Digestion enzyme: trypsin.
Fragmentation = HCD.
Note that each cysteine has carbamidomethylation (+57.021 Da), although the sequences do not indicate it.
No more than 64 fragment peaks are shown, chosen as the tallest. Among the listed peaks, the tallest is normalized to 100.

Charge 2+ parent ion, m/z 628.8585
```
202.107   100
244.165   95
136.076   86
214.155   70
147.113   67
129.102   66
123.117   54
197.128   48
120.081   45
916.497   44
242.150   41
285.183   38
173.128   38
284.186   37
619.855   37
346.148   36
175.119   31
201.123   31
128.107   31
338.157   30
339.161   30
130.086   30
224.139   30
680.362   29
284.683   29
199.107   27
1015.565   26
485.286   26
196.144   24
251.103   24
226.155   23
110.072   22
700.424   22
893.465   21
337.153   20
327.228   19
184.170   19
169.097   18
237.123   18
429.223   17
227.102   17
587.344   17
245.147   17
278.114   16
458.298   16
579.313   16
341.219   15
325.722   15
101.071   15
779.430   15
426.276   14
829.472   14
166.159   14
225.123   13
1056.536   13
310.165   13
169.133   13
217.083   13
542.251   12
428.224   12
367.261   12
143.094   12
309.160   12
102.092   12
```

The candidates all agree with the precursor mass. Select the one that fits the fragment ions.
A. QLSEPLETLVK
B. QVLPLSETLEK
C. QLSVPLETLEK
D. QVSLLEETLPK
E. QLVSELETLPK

E = QLVSELETLPK.

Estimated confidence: 99%
Peak assignments: y2 244.165; a2 214.155; y1 147.113; y1-H2O 129.102; y8 916.497; b2 242.150; p-H2O(2+) 619.855; y1-NH3 130.086; b2-H2O 224.139; y9 1015.565; y2-H2O 226.155; y6 700.424; y5 587.344; y4 458.298; b3 341.219; a1 101.071; y7 829.472; b2-NH3 225.123